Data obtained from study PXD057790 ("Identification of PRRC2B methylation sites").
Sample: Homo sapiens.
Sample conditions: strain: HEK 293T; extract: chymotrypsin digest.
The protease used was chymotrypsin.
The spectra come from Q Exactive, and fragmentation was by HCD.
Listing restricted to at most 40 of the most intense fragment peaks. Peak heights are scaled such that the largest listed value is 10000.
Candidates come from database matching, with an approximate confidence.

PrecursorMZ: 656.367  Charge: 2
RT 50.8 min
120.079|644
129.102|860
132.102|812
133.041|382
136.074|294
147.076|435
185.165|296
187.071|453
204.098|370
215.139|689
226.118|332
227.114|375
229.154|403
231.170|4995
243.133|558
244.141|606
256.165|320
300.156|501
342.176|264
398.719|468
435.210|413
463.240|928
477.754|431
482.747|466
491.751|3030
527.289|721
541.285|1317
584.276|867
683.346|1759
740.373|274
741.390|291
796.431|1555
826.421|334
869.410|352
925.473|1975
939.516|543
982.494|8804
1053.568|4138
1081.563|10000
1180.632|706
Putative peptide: SRPQDVLEGVVL - 0.99
PTMs: none
Molecular formula: C57H98N16O19
Calculated monoisotopic mass: 1310.7194 Da
Bond coverage: 8 of 11
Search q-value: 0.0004
Neutral mass: 1310.719 Da
Marked peaks: y1 132.102, EG internal 187.071, LE-CO internal 215.139, PQ internal 226.118, b2-NH3 227.114, y2 231.170, LE internal 243.133, b2 244.141, GVV internal 256.165, LEG internal 300.156, b6^2 342.176, b7^2 398.719, b8^2 463.240, b9-H2O^2 482.747, b9^2 491.751, b10^2 541.285, b5 584.276, b6 683.346, b7 796.431, b8 925.473, b9 982.494, a10 1053.568, b10 1081.563, b11 1180.632